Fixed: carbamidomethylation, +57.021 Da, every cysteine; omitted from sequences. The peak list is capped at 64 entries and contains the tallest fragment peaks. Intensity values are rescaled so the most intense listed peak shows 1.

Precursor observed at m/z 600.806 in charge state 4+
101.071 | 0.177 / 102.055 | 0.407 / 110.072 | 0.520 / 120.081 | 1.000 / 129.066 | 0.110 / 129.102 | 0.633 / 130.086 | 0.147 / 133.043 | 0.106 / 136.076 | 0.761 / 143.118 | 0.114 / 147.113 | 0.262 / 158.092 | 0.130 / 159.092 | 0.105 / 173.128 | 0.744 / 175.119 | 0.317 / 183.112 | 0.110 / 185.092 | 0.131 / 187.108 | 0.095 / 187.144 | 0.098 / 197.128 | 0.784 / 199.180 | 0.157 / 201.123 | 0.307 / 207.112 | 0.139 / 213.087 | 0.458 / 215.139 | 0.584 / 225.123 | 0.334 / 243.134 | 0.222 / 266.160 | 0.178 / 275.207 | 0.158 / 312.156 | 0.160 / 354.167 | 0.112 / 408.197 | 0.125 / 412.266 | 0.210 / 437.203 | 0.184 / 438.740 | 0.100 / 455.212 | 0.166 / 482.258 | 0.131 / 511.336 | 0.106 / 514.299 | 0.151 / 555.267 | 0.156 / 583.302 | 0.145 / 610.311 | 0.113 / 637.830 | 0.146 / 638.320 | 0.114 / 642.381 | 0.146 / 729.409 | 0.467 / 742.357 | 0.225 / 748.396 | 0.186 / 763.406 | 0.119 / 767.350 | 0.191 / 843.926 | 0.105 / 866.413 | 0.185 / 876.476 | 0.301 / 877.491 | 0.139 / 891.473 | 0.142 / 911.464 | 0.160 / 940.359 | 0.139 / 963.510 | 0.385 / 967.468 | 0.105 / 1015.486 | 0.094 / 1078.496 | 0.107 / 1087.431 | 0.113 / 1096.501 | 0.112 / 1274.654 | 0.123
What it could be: {"ELETVAAHQFPDVSFSMVHKK": 0.99}
Modified residues: none
Elemental formula: C108H166N28O32S
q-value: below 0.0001
Protein: BOS complex subunit NCLN (Ncln, Q8VCM8)
Protein positions: 340-360
Observed mass: 2399.195 Da
Residues the ladder does not order: E1-L2, E3-V5, H8-F10, P11-V13
What each peak is:
immonium F	120.081
int. TV-CO	173.128
y1-H2O	129.102
a2	215.139
immonium H	110.072
y6	729.409
int. PD	213.087
a1	102.055
y8	963.510
b2-H2O	225.123
int. TV	201.123
y7	876.476
y1	147.113
b2	243.134
y3	412.266
int. HK	266.160
immonium Q	101.071
b4-H2O	455.212
int. PDV	312.156
y2	275.207
b10-NH3++	555.267
y1-NH3	130.086
y5	642.381
y11++	637.830
int. PD-CO	185.092
y8++	482.258
int. AAHQ	408.197
y11	1274.654
y16+++	610.311
b3-H2O	354.167
int. TV-H2O	183.112
y4	511.336
y14++	843.926
y7++	438.740
int. VS	187.108

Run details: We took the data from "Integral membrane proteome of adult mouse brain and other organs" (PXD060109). The sample under study is from Mus musculus. Protease used: trypsin.